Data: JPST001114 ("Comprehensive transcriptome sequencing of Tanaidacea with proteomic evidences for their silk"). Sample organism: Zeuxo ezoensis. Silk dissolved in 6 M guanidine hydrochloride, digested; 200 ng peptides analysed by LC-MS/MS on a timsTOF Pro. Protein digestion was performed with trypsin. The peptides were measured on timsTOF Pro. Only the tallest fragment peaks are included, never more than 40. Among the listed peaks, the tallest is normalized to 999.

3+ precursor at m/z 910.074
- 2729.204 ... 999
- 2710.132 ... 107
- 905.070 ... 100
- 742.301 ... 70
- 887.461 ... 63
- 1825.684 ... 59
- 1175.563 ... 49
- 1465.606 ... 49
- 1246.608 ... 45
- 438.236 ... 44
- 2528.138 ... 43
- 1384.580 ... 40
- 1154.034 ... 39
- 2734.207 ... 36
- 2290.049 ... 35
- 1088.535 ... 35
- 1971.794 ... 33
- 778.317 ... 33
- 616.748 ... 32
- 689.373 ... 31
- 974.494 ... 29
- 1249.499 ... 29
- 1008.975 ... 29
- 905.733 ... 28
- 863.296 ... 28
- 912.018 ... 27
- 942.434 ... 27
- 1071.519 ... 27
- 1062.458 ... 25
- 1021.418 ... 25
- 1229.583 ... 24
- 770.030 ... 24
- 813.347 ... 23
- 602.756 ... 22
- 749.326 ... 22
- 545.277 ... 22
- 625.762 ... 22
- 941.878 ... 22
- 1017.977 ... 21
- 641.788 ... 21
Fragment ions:
y4 438.236
y9 887.461
y10 +S 974.494
y11 +N 1088.535
y12 +S 1175.563
y13 +A 1246.608
y21 2+ 1017.977
y24 2+ +ANS 1154.034
y11-NH3 1071.519
y13-NH3 1229.583
y21-H2O 2+ 1008.975
y24-NH3 2290.049
b15-NH3 1465.606
Best candidate: SNGYANSHASSATYAASNSGAALHGYAK (probable, 90%)
Formula: C115H170N36O42 | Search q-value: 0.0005 | Protein: Fibroin 2A (A0A8K1SRZ6) | Position in protein: 246-273 | Measured neutral mass: 2727.200 Da | Stretches of unproven order: S1-Y4, A5-S7, H8-A15, G20-H24, G25-K28